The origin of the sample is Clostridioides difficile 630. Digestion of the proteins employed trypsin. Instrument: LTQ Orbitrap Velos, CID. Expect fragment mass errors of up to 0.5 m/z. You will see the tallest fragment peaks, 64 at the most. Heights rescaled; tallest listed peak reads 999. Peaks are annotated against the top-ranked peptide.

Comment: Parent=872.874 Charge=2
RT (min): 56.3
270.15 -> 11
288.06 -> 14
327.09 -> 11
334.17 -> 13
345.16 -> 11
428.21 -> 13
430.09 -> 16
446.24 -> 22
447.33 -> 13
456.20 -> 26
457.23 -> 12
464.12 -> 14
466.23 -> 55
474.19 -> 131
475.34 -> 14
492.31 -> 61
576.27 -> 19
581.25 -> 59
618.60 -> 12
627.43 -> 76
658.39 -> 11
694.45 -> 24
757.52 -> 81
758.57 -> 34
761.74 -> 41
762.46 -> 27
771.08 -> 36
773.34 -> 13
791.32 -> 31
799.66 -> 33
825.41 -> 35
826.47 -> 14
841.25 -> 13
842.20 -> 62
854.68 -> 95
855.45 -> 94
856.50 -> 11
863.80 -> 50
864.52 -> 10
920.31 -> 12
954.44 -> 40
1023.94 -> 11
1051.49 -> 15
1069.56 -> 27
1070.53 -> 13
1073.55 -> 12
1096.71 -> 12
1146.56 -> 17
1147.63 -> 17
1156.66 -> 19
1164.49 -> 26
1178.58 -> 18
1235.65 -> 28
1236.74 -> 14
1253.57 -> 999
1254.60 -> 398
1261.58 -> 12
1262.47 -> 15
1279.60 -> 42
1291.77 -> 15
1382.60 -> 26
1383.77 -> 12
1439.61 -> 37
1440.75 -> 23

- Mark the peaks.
  466.23 = y4 | 581.25 = y5 +D | 694.45 = y6 +I | 825.41 = y7 +M | 954.44 = y8 +E | 1069.56 = y9 +D | 1253.57 = y11 +PS | 627.43 = y11^2 | 1382.60 = y12 +E | 1439.61 = y13 +G | 771.08 = y14^2 +T | 492.31 = b5 | 791.32 = b8 +PSD | 1164.49 = b11 +EMI | 1279.60 = b12 +D | 1235.65 = y11-H2O | 474.19 = b5-H2O | 863.80 = parent-H2O^2 | 475.34 = b5-H2O+i | 826.47 = y7+i | 1070.53 = y9+i | 1236.74 = y11-H2O+i | 1254.60 = y11+i | 1383.77 = y12+i | 1440.75 = y13+i

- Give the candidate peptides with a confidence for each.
  - FGTGEPSDEMIDSMTK	0.99

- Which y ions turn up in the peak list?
  y4, y5, y6, y7, y8, y9, y11, y12, y13 and y14.

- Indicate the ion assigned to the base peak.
  At m/z 1253.57 the ion is y11, which denotes the last 11 residues (PSDEMIDSMTK), charge 1+.

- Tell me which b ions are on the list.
  b5, b8, b11 and b12.

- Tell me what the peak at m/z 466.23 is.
  The annotation at m/z 466.23 is y4, which stands for the last 4 residues (SMTK), charge 1+.